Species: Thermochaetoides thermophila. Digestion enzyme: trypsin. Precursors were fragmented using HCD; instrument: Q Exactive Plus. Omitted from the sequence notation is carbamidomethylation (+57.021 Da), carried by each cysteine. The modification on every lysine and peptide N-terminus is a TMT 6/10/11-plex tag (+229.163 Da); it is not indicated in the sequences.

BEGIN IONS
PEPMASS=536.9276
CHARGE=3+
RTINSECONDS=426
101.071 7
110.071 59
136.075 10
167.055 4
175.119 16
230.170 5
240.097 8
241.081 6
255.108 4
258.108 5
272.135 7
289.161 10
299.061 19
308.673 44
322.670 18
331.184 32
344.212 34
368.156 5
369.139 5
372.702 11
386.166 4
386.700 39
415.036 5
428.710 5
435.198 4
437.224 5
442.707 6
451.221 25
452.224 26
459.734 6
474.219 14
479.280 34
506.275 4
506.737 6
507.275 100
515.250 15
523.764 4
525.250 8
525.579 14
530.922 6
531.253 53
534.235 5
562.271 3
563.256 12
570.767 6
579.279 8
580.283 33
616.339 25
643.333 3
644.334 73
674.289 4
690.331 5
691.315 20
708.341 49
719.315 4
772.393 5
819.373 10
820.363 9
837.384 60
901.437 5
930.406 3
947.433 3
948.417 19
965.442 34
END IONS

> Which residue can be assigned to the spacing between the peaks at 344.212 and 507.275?
The match is tyrosine (Y): gap 163.063, residue mass 163.063.

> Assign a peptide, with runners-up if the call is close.
NYHQEQQYNR (0.99)

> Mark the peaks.
101.071 Imm-Q, 110.071 Imm-H, 136.075 Imm-Y, 175.119 y1, 230.170 intact tag, 240.097 internal QE-H2O, 258.108 internal QE, 272.135 y2-NH3, 289.161 y2, 322.670 b3++, 344.212 b1, 368.156 internal QEQ-H2O, 386.166 internal QEQ, 386.700 b4++, 435.198 y3-NH3, 442.707 b5-NH3++, 451.221 b5++, 452.224 y3, 474.219 y7-H2O++, 479.280 a2, 506.737 b6-NH3++, 507.275 b2, 515.250 b6++, 530.922 precursor-H2O+++, 531.253 precursor-NH3+++, 562.271 y4-H2O, 563.256 y4-NH3, 570.767 b7-NH3++, 579.279 b7++, 580.283 y4, 616.339 a3, 644.334 b3, 691.315 y5-NH3, 708.341 y5, 772.393 b4, 819.373 y6-H2O, 820.363 y6-NH3, 837.384 y6, 901.437 b5, 947.433 y7-H2O, 948.417 y7-NH3, 965.442 y7

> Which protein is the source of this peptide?
Uncharacterized protein (CTHT_0006400, G0RYE4, Chaetomium thermophilum), residues 153 to 162.

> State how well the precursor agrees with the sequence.
Error in ppm: -2.1 (calculated m/z 536.9287).

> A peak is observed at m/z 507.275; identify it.
Identity of m/z 507.275: b2 - the first 2 residues (NY), charge 1+.